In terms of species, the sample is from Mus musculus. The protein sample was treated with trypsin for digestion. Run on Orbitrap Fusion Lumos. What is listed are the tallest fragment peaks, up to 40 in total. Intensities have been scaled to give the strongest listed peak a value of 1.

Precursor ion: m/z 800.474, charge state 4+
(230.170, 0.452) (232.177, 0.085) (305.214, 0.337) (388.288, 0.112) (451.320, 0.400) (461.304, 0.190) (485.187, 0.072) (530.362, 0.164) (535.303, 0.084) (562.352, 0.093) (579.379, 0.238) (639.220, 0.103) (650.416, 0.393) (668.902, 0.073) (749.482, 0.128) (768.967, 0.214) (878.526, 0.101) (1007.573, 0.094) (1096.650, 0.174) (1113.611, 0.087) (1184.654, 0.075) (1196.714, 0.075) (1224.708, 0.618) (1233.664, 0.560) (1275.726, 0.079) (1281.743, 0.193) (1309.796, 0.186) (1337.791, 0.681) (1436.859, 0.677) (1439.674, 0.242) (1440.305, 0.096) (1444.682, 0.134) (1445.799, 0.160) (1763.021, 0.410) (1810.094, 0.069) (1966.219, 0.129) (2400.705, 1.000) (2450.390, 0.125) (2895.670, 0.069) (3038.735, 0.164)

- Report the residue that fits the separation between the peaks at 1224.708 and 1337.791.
  The spacing comes out at 113.083. That corresponds to leucine or isoleucine (L/I), residue mass 113.084.

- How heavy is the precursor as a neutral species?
  3197.867 Da, which is the difference m/z − 1.00728 multiplied by 4.

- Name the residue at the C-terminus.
  Lysine, i.e. K.

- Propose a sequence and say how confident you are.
  (tmtpro)-TEK(tmtpro)EQIVPK(tmtpro)PEEEVAQK(tmtpro) [firm]

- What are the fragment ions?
  b6 at 1337.791; b7 at 1436.859; b5 at 1224.708; y8 at 1233.664; y10 at 1763.021; y1 at 451.320; y3 at 650.416; cleaved tag at 305.214; y2 at 579.379; a6 at 1309.796; b4 at 1096.650; int. PK(tmtpro) at 530.362; b9 at 1966.219; y4 at 749.482; b13 at 2450.390; y5 at 878.526; y6 at 1007.573; y2-NH3 at 562.352; b2 at 535.303; a5 at 1196.714; int. PEEE at 485.187

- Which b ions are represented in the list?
  b2, b4, b5, b6, b7, b9 and b13.

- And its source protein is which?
  Large ribosomal subunit protein uL22 (Rpl17, Q9CPR4), residues 151 to 167 (other genes whose proteins hold it: 1).